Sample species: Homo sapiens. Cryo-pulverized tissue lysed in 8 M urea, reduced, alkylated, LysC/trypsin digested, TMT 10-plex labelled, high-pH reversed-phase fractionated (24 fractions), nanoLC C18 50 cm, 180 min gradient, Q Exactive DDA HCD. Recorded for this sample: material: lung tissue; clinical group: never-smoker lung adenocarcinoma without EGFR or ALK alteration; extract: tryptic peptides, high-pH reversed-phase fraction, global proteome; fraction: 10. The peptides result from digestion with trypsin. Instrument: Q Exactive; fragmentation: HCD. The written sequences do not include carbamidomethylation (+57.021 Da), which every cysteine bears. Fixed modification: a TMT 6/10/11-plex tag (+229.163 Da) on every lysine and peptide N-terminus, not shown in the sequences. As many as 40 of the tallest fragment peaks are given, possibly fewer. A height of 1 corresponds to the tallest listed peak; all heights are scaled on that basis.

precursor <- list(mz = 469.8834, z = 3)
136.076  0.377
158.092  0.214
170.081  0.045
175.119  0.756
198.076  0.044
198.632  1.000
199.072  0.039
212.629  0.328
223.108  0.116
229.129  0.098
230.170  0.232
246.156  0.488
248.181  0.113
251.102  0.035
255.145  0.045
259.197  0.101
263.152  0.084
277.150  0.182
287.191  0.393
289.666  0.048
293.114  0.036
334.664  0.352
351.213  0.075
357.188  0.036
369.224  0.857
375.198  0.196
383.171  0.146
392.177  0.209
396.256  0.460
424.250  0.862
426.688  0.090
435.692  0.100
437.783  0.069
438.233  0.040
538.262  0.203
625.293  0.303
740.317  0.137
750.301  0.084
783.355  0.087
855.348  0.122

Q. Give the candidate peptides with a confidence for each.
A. GHEDDSYEAR (secure, 99%)

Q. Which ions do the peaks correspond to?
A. immonium Y (136.076), y(1)-NH3 (158.092), y(1) (175.119), b(2)++ (212.629), internal-SY-CO (223.108), y(2)-NH3 (229.129), tag ion (230.170), y(2) (246.156), internal-SY (251.102), a(1) (259.197), b(3)++ (277.150), b(1) (287.191), internal-YE (293.114), b(4)++ (334.664), y(3)-H2O (357.188), y(3) (375.198), b(5)-H2O++ (383.171), b(5)++ (392.177), a(2) (396.256), b(2) (424.250), b(6)-H2O++ (426.688), b(6)++ (435.692), y(4) (538.262), y(5) (625.293), y(6) (740.317), y(7) (855.348)